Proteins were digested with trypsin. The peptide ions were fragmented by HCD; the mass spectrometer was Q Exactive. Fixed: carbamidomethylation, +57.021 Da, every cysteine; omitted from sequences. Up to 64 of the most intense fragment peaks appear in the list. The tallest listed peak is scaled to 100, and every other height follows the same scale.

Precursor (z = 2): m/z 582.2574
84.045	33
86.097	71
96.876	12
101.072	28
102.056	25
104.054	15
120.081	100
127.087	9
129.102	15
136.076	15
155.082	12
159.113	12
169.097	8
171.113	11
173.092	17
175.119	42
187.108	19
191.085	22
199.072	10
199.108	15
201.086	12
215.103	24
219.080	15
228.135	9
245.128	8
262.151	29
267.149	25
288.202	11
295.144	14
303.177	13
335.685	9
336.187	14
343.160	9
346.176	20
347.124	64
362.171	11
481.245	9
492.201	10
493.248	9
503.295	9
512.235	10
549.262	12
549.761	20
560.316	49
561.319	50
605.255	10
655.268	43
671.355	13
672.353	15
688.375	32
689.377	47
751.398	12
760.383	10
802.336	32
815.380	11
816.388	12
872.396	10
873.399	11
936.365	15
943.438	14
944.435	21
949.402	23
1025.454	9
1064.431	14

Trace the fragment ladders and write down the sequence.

The uncharged mass of the precursor at m/z 582.2574 (2+) is 1162.500 Da.

In the y series, reading runs from the C-terminus and begins at water plus a proton (19.018):
y1 175.119: +156.101 = R
y2 262.151: +87.032 = S
y4 492.201: +230.050 = tentatively D + D
y5 655.268: +163.067 = Y
y6 802.336: +147.068 = F
y7 949.402: +147.066 = F
y8 1064.431: +115.029 = D
From the last y ion up to MH+: 99.08 = V

The b series is read from the N-terminus and starts from a proton (1.007):
b2 215.103: +214.096 = a gap consistent with D + V
b3 362.171: +147.068 = F

Putting the steps together: VDFFY[gap 230.050]SR. This is not a full sequence.

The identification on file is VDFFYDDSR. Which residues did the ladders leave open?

230.050: DD, 230.054 by calculation
Its calculated mass is 1162.493 Da, and the precursor gives 1162.500.

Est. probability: 99%
Marked peaks:
120.081,Imm-F
136.076,Imm-Y
175.119,y1+
187.108,a2+
215.103,b2+
262.151,y2+
362.171,b3+
492.201,y4+
655.268,y5+
802.336,y6+
949.402,y7+
1064.431,y8+